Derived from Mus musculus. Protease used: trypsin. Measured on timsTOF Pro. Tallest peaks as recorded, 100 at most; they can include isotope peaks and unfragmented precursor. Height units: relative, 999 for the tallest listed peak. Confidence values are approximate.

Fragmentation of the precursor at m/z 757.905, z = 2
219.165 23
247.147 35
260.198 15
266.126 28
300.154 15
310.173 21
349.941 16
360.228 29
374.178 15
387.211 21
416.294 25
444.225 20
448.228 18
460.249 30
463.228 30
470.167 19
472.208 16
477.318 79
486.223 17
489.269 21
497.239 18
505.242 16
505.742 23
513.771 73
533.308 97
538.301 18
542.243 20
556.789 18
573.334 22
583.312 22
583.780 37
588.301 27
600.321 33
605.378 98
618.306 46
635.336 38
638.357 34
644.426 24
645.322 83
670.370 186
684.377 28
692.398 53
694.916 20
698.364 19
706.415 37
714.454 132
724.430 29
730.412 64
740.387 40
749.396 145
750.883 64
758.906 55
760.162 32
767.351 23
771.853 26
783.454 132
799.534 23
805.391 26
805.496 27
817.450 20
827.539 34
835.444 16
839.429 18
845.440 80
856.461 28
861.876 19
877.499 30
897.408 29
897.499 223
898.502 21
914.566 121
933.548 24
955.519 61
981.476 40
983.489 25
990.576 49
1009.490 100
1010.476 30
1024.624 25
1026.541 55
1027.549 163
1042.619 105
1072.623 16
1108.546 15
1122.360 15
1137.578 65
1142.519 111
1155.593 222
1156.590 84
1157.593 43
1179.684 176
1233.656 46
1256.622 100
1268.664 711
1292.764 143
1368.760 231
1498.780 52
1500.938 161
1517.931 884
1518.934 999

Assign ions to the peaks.
260.20: y2 +IK; 533.31: y4 +C[+57.0215]I; 670.37: y5 +H; 783.45: y6 +L; 897.50: y7 +N; 1026.54: y8 +E; 513.77: y8^2; 1155.59: y9 +E; 1268.66: y10 +I; 684.38: y11^2 +V; 247.15: b2 +FV; 360.23: b3 +I; 489.27: b4 +E; 618.31: b5 +E; 845.44: b7 +NL; 1142.52: b9 +HC[+57.0215]; 1137.58: y9-H2O; 817.45: a7; 749.40: parent-NH3^2; 486.22: int IEEN; 898.50: y7 iso1; 1156.59: y9 iso1; 1157.59: y9 iso2

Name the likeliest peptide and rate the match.
FVIEENLHC[+57.0215]IIK, probability 0.99

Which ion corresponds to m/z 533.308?
m/z 533.308: y4, the last 4 residues (CIIK), charge 1+.

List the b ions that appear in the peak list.
b2, b3, b4, b5, b7 and b9.